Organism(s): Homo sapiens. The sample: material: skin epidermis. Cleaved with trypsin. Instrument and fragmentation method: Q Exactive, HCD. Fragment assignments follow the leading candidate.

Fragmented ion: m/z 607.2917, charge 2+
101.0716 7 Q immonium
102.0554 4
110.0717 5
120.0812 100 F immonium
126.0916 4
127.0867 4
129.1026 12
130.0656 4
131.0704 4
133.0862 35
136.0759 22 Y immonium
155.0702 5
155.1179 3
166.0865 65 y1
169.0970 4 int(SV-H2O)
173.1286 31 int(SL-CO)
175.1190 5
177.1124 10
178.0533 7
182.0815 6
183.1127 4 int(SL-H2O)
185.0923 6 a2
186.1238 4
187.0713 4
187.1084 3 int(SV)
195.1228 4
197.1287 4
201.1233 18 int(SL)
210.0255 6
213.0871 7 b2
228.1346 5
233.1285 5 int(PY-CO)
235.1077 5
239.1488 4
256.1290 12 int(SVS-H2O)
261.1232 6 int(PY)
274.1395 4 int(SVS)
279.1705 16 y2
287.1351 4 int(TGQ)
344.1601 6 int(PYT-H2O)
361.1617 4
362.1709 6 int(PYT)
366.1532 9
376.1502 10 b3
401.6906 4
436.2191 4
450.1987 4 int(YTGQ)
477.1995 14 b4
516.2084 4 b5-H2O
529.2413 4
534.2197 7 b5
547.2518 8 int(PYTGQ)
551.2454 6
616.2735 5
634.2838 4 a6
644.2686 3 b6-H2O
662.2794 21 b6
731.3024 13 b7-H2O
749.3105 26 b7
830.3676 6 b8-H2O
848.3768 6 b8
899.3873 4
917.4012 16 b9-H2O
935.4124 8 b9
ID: DPYTGQSVSLF - firm, 99%
Chemical formula: C55H80N12O19
Precursor mass error: +2.1 ppm
Explained intensity: 72%
Organism: Homo sapiens